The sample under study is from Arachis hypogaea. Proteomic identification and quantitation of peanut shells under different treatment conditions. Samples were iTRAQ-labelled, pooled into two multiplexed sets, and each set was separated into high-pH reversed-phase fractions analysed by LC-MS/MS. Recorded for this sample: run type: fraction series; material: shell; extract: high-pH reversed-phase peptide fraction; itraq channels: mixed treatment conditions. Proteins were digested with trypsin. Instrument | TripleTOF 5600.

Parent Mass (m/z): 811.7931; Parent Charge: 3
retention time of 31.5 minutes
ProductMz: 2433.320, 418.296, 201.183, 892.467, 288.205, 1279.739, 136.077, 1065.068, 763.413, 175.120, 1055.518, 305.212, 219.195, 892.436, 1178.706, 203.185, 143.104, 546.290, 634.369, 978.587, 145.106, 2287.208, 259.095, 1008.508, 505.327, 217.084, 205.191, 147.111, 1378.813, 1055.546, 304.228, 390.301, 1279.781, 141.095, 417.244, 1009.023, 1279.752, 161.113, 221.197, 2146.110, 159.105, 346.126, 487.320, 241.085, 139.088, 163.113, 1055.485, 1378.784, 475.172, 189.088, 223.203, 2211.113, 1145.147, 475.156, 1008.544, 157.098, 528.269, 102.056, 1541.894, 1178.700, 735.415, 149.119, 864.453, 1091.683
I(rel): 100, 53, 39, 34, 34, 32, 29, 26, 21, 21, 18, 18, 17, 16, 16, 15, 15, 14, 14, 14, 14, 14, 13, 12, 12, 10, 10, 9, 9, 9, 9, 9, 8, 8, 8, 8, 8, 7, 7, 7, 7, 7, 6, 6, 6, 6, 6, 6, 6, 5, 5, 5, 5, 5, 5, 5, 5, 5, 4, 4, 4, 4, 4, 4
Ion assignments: imm. E (102.056); imm. Y (136.077); y1 (175.120); TS internal (189.088); y2 (288.205); tag ion (305.212); SEE internal (346.126); a1 (390.301); y3 (417.244); b1 (418.296); b2-H2O (487.320); b2 (505.327); y4-H2O (528.269); y4 (546.290); b3 (634.369); a4 (735.415); b4 (763.413); b5 (892.467); y5 (978.587); y14²⁺ (1008.508); b6 (1055.518); b13-NH3²⁺ (1065.068); y6 (1091.683); y7 (1178.706); y8 (1279.752); y9 (1378.813); y10 (1541.894); b13 (2146.110); parent (2433.320)
Proposed peptides:
1) [iTRAQ8plex]-ISEEEYVTSIK[iTRAQ8plex]EEIR, 99%